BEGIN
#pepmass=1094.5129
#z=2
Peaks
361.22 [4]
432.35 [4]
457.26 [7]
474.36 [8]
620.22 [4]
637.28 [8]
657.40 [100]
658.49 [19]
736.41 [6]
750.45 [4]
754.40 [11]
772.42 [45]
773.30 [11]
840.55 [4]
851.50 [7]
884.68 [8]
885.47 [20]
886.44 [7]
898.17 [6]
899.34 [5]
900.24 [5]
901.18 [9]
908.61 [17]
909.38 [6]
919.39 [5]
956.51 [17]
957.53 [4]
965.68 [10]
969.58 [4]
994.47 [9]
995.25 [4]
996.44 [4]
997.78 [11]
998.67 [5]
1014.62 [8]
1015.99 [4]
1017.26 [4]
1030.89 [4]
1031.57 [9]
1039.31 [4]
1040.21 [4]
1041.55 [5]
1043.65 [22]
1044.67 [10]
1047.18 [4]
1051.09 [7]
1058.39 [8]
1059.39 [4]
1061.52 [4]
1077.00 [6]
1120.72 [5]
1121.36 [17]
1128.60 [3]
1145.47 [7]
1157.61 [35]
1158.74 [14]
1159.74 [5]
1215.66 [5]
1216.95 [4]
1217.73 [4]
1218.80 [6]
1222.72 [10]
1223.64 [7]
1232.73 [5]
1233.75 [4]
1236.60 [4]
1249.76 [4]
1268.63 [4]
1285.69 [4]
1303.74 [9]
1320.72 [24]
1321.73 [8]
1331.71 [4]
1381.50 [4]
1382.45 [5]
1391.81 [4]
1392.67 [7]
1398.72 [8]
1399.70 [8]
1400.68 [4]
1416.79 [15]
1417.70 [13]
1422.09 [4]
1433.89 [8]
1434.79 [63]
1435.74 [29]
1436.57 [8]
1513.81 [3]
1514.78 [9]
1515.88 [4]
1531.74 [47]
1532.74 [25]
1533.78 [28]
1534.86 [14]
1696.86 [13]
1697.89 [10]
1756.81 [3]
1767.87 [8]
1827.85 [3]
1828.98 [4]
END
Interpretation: SLGYAYVNYNSALDPQAADR
Estimated probability: 0.99
Other contenders: none in contention
PTMs: none
Mass error: -5.5 ppm
Intensity explained: 72%
Measured neutral mass: 2187.011 Da
Residues whose order the peaks leave open: G3-Y4, P15-Q16, A18-R20
Explained peaks: {"361.22": "y3", "432.35": "y4", "474.36": "b5-18", "637.28": "b6-18", "657.40": "y6", "658.49": "y6 isotope", "736.41": "b7-18", "754.40": "b7", "772.42": "y7", "773.30": "y7 isotope", "851.50": "b8-17", "885.47": "y8", "886.44": "y8 isotope", "956.51": "y9", "957.53": "y9 isotope", "994.47": "y18(2+)", "1014.62": "b9-17", "1031.57": "b9", "1043.65": "y10", "1044.67": "y10 isotope", "1051.09": "y19(2+)", "1128.60": "b10-17", "1145.47": "b10", "1157.61": "y11", "1158.74": "y11 isotope", "1215.66": "b11-17", "1232.73": "b11", "1233.75": "b11 isotope", "1285.69": "b12-18", "1303.74": "b12", "1320.72": "y12", "1321.73": "y12 isotope", "1398.72": "b13-18", "1399.70": "b13-17", "1400.68": "b13-17 isotope", "1416.79": "b13", "1434.79": "y13", "1435.74": "y13 isotope", "1513.81": "b14-18", "1514.78": "b14-17", "1531.74": "b14", "1532.74": "b14 isotope", "1533.78": "y14", "1534.86": "y14 isotope", "1696.86": "y15", "1697.89": "y15 isotope", "1756.81": "b16", "1767.87": "y16", "1827.85": "b17", "1828.98": "b17 isotope"}

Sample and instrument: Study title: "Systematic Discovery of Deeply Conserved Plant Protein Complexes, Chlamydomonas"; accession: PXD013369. Species of origin: Chlamydomonas reinhardtii. Conditions of this sample: run type: fraction series; strain: UTEX 2337 (cell wall-less); material: whole cells; extract: nuclear extract (CelLytic PN kit); method: size exclusion fractionation (BioSep-SEC-s4000), Orbitrap Fusion; fraction: 34. Proteolytic enzyme: trypsin. Fragment m/z values are accurate only to about 0.5.